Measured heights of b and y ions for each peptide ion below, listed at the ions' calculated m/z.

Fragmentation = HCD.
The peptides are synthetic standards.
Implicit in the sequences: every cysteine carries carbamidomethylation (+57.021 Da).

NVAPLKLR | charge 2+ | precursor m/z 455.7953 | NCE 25
175.1190,"2" = y1
214.1186,"51" = b2
285.1557,"27" = b3
288.2030,"2" = y2
313.7210,"19" = y5++
349.2396,"57" = y6++
398.7738,"6" = y7++
416.2980,"2" = y3
529.3820,"3" = y4
626.4348,"100" = y5
697.4719,"77" = y6
796.5403,"1" = y7

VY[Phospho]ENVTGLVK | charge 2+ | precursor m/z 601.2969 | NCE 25
147.1128,"25" = y1
246.1812,"21" = y2
343.1053,"97" = b2
359.2653,"3" = y3
416.2867,"22" = y4
472.1479,"27" = b3
517.3344,"56" = y5
551.7626,"1" = y9++
586.1909,"23" = b4
616.4028,"21" = y6
685.2593,"21" = b5
730.4457,"40" = y7
786.3069,"4" = b6
843.3284,"8" = b7
859.4883,"100" = y8
956.4125,"14" = b8
1055.4810,"7" = b9
1102.5181,"67" = y9

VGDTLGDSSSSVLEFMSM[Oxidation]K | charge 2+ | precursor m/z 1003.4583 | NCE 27
147.1128,"9" = y1
272.1241,"11" = b3
373.1718,"27" = b4
381.1802,"30" = y3
486.2558,"26" = b5
512.2207,"29" = y4
543.2773,"11" = b6
658.3043,"20" = b7
659.2891,"45" = y5
788.3317,"36" = y6
817.3760,"13" = y15++
832.3683,"8" = b9
867.8998,"11" = y16++
901.4158,"42" = y7
1000.4842,"11" = y8
1006.4324,"8" = b11
1087.5162,"31" = y9
1174.5482,"32" = y10
1218.5848,"7" = b13
1261.5803,"29" = y11
1347.6274,"13" = b14
1348.6123,"43" = y12
1463.6393,"17" = y13
1494.6958,"9" = b15
1520.6608,"100" = y14
1633.7448,"14" = y15

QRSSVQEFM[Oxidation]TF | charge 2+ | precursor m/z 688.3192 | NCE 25
166.0863,"24" = y1
267.1339,"91" = y2
285.1670,"11" = b2
343.6826,"3" = b6++
372.1990,"3" = b3
408.2039,"19" = b7++
414.1693,"33" = y3
459.2310,"10" = b4
481.7382,"34" = b8++
555.2559,"64" = b9++
558.2994,"56" = b5
561.2377,"18" = y4
605.7797,"43" = b10++
686.3580,"65" = b6
690.2803,"6" = y5
815.4006,"92" = b7
818.3389,"9" = y6
917.4073,"4" = y7
962.4690,"100" = b8
1091.4714,"6" = y9
1109.5044,"78" = b9
1210.5521,"6" = b10

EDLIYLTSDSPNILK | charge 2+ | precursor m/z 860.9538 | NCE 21
147.1128,"12" = y1
245.0768,"12" = b2
260.1969,"32" = y2
358.1609,"78" = b3
373.2809,"2" = y3
471.2449,"56" = b4
487.3239,"1" = y4
584.3766,"20" = y5
625.8350,"4" = y11++
634.3083,"43" = b5
671.4086,"22" = y6
682.3770,"6" = y12++
738.9191,"4" = y13++
747.3923,"35" = b6
786.4356,"24" = y7
848.4400,"18" = b7
873.4677,"57" = y8
935.4720,"3" = b8
974.5153,"98" = y9
1050.4990,"5" = b9
1087.5994,"64" = y10
1137.5310,"8" = b10
1250.6627,"100" = y11
1348.6267,"1" = b12
1363.7467,"11" = y12
1461.7108,"12" = b13
1574.7948,"4" = b14

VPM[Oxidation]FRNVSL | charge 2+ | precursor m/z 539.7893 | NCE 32
132.1019,"9" = y1
197.1284,"4" = b2
219.1339,"17" = y2
381.1918,"20" = b6++
430.7260,"3" = b7++
474.2420,"3" = b8++
490.2551,"100" = y8++
588.3464,"5" = y5
735.4148,"22" = y6
761.3763,"12" = b6
860.4447,"3" = b7
882.4502,"24" = y7
947.4767,"2" = b8
979.5030,"15" = y8

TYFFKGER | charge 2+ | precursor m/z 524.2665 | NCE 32
175.1190,"14" = y1
245.1426,"3" = y4++
265.1183,"64" = b2
304.1616,"2" = y2
318.6768,"8" = y5++
361.1830,"32" = y3
392.2110,"78" = y6++
412.1867,"15" = b3
473.7427,"32" = y7++
489.2780,"44" = y4
636.3464,"66" = y5
783.4148,"100" = y6
946.4781,"4" = y7

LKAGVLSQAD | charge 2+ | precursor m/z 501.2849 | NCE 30
134.0448,"100" = y1
205.0819,"66" = y2
242.1863,"21" = b2
291.7023,"9" = b6++
313.2234,"13" = b3
333.1405,"9" = y3
370.2449,"10" = b4
399.2476,"13" = b8++
420.1725,"11" = y4
469.3133,"23" = b5
533.2566,"9" = y5
582.3973,"37" = b6
669.4294,"17" = b7
760.3835,"6" = y8
797.4880,"50" = b8
868.5251,"7" = b9
888.4785,"31" = y9

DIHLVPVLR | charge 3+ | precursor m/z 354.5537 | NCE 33
175.1190,"49" = y1
242.6657,"15" = y4++
288.2030,"54" = y2
366.1772,"100" = b3
387.2714,"45" = y3
479.2613,"27" = b4
484.3242,"69" = y4
578.3297,"15" = b5

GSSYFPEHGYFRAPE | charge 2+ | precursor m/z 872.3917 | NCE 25
232.0928,"2" = b3
245.1132,"15" = y2
316.1503,"5" = y3
395.1561,"14" = b4
472.2514,"8" = y4
488.7354,"14" = y8++
542.2245,"13" = b5
553.2567,"2" = y9++
601.7831,"100" = y10++
619.3198,"10" = y5
639.2773,"2" = b6
675.3173,"44" = y11++
714.8202,"10" = b12++
750.3387,"20" = b13++
756.8489,"12" = y12++
768.3199,"3" = b7
782.3832,"7" = y6
798.8651,"5" = b14++
800.3650,"14" = y13++
839.4046,"39" = y7
843.8810,"3" = y14++
905.3788,"15" = b8
962.4003,"4" = b9
976.4636,"22" = y8
1105.5061,"7" = y9
1125.4636,"4" = b10
1202.5588,"97" = y10
1272.5320,"2" = b11
1349.6273,"11" = y11
1428.6332,"3" = b12
1499.6703,"4" = b13